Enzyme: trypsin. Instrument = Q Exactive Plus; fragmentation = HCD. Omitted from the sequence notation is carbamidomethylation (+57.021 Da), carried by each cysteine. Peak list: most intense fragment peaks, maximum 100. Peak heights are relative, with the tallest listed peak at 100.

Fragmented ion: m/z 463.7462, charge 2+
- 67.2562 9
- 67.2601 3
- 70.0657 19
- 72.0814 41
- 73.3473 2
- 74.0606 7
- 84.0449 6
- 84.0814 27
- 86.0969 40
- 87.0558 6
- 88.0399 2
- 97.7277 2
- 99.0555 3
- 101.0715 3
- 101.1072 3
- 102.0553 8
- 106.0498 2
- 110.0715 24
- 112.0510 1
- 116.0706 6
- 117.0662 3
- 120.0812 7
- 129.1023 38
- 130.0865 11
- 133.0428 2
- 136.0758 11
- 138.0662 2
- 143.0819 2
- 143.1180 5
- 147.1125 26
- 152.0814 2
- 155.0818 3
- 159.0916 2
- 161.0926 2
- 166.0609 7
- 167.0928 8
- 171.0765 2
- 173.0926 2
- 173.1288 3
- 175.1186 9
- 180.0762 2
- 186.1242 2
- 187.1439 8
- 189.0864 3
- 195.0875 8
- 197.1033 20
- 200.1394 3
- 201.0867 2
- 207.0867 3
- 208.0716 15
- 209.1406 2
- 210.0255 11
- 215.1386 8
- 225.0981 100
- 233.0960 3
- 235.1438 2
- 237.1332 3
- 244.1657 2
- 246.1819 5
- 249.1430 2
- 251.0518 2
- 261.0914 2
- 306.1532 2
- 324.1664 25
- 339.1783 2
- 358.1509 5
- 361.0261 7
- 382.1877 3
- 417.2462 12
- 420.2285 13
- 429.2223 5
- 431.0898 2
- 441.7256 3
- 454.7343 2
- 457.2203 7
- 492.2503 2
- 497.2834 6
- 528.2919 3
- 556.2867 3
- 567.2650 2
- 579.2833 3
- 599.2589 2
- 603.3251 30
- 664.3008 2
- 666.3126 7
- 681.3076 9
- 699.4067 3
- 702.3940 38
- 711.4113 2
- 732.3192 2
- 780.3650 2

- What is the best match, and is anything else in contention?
  SHVQ[Deamidated]WLR - strong

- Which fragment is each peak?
  72.0814 [imm V], 86.0969 [imm L/I], 110.0715 [imm H], 159.0916 [imm W], 175.1186 [y1], 197.1033 [a2], 207.0867 [b2-H2O], 209.1406 [int. HV-CO], 225.0981 [b2], 237.1332 [int. HV], 306.1532 [b3-H2O], 324.1664 [b3], 420.2285 [y6(2+)], 603.3251 [y4], 702.3940 [y5]

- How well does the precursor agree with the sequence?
  Calculated m/z 463.7458 implies an error of +0.9 ppm.

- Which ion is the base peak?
  The peak at m/z 225.0981 belongs to b2, i.e. the first 2 residues (SH), charge 1+.

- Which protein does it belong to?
  snRNA-activating protein complex subunit 4 (SNAPC4, Q5SXM2), residues 714 to 720.

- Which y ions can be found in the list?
  y1, y4, y5 and y6.